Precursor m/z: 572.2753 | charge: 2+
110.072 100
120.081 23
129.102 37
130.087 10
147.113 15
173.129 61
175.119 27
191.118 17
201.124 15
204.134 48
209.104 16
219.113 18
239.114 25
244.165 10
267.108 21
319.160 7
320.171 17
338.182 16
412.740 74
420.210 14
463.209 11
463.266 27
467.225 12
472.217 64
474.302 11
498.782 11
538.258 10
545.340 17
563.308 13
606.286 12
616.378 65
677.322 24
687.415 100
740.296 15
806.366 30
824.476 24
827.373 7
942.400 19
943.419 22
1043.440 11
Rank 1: SIHEAWTDGK (very strong, 99%)
Modifications: none
Molecular formula: C50H74N14O17
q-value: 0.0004
Measured neutral mass: 1142.536 Da
Termini: one end was not made by the enzyme
Residues the ladder does not order: S1-I2
Fragment matches:
m/z 110.072: immonium H
m/z 129.102: y_1-H2O
m/z 130.087: y_1-NH3
m/z 147.113: y_1
m/z 173.129: a_2
m/z 201.124: b_2
m/z 204.134: y_2
m/z 239.114: int HE-CO
m/z 267.108: int HE
m/z 319.160: y_3
m/z 320.171: b_3-H2O
m/z 338.182: b_3
m/z 420.210: y_4
m/z 463.209: y_8-H2O²⁺
m/z 467.225: b_4
m/z 472.217: y_8²⁺
m/z 538.258: b_5
m/z 606.286: y_5
m/z 677.322: y_6
m/z 806.366: y_7
m/z 943.419: y_8

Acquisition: The sample was taken from Homo sapiens. Recorded for this sample: strain: U2OS; material: cells. Digestion protease: trypsin. Tandem mass spectra were obtained on Q Exactive.